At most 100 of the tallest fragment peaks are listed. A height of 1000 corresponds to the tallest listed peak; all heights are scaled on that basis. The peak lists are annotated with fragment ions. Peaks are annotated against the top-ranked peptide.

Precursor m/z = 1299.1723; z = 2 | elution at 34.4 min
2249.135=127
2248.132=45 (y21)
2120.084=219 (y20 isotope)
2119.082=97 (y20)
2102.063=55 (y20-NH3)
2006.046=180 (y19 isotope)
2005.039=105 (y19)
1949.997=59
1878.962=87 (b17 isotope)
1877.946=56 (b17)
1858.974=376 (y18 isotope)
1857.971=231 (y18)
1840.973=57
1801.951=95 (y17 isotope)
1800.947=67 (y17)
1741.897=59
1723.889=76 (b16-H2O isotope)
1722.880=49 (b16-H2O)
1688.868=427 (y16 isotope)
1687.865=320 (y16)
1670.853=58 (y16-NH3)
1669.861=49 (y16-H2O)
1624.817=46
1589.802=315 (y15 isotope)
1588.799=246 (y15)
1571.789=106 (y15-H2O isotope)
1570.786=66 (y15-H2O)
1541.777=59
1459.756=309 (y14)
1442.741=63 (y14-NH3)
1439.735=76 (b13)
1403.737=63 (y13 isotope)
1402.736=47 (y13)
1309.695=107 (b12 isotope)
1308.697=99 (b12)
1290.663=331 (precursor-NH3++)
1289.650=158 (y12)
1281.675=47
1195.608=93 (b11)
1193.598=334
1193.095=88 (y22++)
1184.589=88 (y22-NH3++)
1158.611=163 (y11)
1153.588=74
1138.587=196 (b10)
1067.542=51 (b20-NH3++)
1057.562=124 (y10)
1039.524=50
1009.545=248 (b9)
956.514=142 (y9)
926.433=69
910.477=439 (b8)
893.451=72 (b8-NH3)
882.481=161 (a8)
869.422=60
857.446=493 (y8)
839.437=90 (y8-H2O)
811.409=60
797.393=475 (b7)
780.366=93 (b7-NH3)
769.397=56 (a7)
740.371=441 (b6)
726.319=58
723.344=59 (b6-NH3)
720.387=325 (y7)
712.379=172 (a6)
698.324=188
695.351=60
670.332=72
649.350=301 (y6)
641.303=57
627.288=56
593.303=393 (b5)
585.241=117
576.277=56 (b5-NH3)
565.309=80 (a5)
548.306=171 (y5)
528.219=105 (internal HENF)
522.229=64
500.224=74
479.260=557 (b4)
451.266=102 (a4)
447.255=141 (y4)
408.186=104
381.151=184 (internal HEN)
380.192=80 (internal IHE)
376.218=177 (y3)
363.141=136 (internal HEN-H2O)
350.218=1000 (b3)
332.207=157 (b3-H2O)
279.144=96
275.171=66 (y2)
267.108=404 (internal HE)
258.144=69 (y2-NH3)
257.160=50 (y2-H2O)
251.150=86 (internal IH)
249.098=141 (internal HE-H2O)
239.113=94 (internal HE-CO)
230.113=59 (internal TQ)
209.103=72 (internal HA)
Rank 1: VIHENFGIVEGLMTTVHATTATQK
Posterior probability: 99%
Modified residues: none | Error: -0.7 ppm | Bond coverage: 21 of 23 | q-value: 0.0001 | Source protein: Glyceraldehyde-3-phosphate dehydrogenase (Cthe_0137, A3DBP9) | Observed mass: 2596.330 Da | Stretches of unproven order: V1-I2, Q23-K24

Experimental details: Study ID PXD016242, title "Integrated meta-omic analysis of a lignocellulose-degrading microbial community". The sample: organism: SEM1b microbial consortium (Ruminiclostridium thermocellum, Coprothermobacter proteolyticus, Methanothermobacter thermautotrophicus and others); material: cells from culture; medium: spruce cellulose medium; time: 13 h. The peptides come from proteins digested with trypsin. The fragmentation method was HCD, and the measurements were made on Q Exactive.